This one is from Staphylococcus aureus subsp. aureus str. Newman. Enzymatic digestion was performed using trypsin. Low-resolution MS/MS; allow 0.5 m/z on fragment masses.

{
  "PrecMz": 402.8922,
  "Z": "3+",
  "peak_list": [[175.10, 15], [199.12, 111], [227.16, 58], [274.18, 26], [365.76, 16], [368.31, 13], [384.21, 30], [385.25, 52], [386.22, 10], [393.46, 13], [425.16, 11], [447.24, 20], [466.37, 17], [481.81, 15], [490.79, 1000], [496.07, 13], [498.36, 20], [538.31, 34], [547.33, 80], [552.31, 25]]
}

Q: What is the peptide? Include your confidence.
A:
  LISYYAALHR, 99%

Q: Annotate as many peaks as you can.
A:
199.12: a2
227.16: b2
490.79: y8^2
538.31: y9-H2O^2
547.33: y9^2

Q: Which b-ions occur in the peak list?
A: b2.

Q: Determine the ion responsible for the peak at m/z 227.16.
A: m/z 227.16, ion b2, the first 2 residues (LI), charge 1+.